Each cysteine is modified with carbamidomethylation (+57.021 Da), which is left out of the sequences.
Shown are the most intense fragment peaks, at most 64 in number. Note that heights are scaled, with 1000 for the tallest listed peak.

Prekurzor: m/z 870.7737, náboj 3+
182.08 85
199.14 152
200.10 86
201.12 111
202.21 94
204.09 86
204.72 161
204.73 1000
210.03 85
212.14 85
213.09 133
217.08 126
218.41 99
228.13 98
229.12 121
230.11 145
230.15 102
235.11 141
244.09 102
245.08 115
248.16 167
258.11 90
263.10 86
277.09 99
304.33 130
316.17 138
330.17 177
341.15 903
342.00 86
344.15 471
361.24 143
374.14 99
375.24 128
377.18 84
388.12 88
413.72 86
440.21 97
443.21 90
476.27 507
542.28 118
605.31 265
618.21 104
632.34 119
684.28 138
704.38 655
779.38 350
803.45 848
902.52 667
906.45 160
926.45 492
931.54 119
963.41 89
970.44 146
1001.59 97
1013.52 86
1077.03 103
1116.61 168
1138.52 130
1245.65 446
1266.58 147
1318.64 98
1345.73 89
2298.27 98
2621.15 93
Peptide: KFVQEM[+15.9949]FPDQVEDVVVVEDLTK
Confidence: secure, 99%
Mods: oxidation on M6 | Molecular formula: C117H184N26O39S | Matched intensity: 68% | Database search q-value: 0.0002 | Measured neutral mass: 2609.299 Da
Matched peaks:
199.14 int VV
201.12 int VE-CO
213.09 int PD
217.08 int ED-CO
228.13 int VQ
229.12 int VE
230.11 int QE-CO
230.15 y2-H2O
244.09 int DQ
245.08 int ED
248.16 y2
258.11 int QE
277.09 int EM[+15.9949]
330.17 int DLT
341.15 int PDQ
344.15 int VED
361.24 y3
375.24 b3
440.21 int PDQV
443.21 int VEDV
476.27 y4
605.31 y5
632.34 b5
684.28 int PDQVED
704.38 y6
779.38 b6
803.45 y7
902.52 y8
926.45 b7
1001.59 y9
1116.61 y10
1138.52 b9
1245.65 y11
1266.58 b10

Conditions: Peptides were produced with trypsin as the protease. The mass spectrometer was Q Exactive.